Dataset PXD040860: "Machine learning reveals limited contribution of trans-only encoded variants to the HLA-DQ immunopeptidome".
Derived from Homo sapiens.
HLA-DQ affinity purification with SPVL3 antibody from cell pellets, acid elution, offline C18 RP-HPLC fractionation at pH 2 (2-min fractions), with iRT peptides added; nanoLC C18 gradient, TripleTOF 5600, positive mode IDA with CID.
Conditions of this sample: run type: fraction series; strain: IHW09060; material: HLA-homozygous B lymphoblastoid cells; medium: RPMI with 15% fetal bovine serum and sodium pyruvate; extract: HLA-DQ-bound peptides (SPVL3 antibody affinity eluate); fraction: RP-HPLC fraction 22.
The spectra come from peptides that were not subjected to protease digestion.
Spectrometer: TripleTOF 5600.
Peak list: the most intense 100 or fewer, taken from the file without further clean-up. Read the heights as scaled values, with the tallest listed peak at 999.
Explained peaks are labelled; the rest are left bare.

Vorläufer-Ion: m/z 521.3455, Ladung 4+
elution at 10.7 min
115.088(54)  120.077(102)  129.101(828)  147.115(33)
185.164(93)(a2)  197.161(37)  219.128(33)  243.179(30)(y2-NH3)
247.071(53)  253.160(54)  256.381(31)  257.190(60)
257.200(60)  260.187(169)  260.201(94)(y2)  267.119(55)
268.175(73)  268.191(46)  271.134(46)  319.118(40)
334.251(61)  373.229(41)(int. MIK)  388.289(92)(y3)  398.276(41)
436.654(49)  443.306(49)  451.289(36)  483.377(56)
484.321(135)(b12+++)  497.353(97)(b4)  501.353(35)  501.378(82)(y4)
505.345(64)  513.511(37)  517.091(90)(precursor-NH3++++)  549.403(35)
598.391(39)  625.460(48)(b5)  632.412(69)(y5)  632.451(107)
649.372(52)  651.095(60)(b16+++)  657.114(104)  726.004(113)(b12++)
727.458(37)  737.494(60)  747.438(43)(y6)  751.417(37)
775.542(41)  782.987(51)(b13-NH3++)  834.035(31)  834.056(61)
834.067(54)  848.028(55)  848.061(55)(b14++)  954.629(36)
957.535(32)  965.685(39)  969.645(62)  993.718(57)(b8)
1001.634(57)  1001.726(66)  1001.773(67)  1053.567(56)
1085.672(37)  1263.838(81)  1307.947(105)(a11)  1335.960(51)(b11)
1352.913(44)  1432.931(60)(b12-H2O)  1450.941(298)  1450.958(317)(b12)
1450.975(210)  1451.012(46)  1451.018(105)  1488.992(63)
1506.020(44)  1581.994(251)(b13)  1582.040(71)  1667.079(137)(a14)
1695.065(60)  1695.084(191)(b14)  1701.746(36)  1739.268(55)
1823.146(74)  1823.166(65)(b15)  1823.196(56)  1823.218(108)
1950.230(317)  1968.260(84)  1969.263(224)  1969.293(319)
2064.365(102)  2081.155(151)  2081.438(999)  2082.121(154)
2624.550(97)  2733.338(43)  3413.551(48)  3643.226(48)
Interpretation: VIRKKLVRKTLDMIKKI (prob. 0.99)
Monoisotopic mass: 2081.3599 Da; Error: -3.3 ppm; Species: Homo sapiens; Order taken from the database: V1-K4, L6-R8, K9-L11